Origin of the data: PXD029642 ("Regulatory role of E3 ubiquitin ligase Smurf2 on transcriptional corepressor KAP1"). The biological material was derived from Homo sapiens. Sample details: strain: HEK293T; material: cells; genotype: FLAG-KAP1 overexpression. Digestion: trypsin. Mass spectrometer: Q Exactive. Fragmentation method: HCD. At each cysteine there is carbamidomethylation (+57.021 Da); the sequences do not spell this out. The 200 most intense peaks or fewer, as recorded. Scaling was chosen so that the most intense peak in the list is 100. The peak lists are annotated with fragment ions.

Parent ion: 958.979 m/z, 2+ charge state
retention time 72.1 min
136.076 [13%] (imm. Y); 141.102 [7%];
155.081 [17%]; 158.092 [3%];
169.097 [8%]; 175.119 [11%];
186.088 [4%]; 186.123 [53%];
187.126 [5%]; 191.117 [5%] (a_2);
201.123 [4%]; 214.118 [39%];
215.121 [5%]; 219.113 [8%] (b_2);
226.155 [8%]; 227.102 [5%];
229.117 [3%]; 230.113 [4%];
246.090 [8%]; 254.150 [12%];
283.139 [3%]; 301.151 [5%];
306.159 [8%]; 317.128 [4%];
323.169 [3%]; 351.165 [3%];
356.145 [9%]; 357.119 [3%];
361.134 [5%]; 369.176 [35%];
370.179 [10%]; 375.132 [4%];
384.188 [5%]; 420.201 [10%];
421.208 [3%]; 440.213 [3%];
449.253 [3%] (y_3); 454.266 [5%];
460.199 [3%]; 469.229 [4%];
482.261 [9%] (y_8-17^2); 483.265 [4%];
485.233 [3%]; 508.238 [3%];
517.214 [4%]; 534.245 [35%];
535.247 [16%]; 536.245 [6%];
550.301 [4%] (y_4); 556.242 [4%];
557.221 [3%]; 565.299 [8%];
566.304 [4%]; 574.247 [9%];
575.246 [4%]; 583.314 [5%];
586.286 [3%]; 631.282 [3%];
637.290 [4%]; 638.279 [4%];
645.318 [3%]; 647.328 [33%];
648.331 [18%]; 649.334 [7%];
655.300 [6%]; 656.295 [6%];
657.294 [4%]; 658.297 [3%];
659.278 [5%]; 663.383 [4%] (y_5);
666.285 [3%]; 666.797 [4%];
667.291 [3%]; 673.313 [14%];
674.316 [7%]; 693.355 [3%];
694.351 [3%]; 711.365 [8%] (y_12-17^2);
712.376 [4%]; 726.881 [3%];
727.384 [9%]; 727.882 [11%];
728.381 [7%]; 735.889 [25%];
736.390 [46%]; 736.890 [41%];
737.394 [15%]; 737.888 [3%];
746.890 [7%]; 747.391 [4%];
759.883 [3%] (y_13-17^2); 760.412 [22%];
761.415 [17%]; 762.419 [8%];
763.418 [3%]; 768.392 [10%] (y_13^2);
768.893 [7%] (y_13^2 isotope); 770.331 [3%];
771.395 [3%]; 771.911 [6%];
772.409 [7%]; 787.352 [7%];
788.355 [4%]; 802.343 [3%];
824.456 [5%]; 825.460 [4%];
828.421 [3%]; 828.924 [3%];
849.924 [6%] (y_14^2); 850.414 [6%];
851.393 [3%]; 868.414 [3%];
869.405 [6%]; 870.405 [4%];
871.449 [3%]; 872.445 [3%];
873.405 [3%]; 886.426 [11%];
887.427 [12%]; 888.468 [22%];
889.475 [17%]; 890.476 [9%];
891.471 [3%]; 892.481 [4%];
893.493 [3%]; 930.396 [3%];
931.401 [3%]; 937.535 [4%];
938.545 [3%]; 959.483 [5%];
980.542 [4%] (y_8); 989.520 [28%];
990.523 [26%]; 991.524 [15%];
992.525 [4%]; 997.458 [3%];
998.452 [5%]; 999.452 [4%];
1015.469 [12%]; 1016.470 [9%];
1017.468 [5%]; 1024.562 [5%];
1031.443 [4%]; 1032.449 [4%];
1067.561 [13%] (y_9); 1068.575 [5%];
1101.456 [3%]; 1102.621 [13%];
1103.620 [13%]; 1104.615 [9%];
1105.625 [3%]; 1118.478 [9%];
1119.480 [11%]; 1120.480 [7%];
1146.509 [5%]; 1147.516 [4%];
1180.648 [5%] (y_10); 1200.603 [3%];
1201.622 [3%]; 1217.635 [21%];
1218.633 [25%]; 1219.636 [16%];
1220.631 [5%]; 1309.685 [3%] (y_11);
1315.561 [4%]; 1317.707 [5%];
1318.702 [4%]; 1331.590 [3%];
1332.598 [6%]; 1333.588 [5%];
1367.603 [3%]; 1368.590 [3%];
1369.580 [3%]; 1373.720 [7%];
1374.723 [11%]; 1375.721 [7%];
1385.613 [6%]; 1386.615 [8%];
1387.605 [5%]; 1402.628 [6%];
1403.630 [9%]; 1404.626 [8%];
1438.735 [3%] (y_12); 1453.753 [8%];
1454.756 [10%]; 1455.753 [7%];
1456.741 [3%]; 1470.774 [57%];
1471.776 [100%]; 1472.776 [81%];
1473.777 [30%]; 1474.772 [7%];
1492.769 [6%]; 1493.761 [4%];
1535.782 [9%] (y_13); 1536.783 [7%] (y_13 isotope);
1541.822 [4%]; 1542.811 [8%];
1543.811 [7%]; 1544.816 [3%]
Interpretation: AFYPEEISSMVLTKMK[Carbamyl]
Posterior probability: 35%